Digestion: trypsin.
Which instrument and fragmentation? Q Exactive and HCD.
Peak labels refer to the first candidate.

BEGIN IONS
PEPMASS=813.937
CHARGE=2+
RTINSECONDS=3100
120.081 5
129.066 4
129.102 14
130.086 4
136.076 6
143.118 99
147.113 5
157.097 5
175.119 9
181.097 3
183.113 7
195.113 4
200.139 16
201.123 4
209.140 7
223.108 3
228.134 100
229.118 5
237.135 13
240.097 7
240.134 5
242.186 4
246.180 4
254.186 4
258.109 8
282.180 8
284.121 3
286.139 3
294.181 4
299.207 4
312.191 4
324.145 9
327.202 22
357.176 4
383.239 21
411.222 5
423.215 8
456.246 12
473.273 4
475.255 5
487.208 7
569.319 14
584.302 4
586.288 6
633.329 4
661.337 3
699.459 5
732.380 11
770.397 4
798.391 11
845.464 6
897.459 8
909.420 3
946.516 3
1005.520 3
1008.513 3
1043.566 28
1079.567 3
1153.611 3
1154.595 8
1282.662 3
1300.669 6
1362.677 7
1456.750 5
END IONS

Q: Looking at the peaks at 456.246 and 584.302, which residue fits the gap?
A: The distance between the peaks is 128.056, which fits the residue mass of glutamine (Q), 128.059.

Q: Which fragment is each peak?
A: [(147.11, "y1"), (246.18, "y2"), (383.24, "y3"), (569.32, "y4"), (732.38, "y5"), (845.46, "y6"), (946.52, "y7"), (1043.57, "y8"), (1300.67, "y10"), (1456.75, "y12"), (228.13, "b2"), (327.20, "b3"), (456.25, "b4"), (584.30, "b5"), (129.10, "y1-H2O"), (130.09, "y1-NH3"), (1153.61, "y9-H2O"), (1154.60, "y9-NH3"), (1282.66, "y10-H2O"), (143.12, "a1"), (200.14, "a2"), (299.21, "a3"), (157.10, "int GV"), (201.12, "int VE-CO"), (209.14, "int HV-CO"), (229.12, "int VE"), (237.14, "int HV"), (240.10, "int EQ-H2O"), (258.11, "int EQ"), (286.14, "int GVE"), (294.18, "int PTL-H2O"), (312.19, "int PTL"), (324.15, "int WH"), (357.18, "int VEQ"), (423.22, "int WHV"), (475.26, "int PTLY"), (487.21, "int YWH"), (661.34, "int PTLYW"), (798.39, "int PTLYWH"), (136.08, "Imm-Y")]

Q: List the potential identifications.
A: (+57.02)-LGVEQPTLYWHVK
Confidence: 90%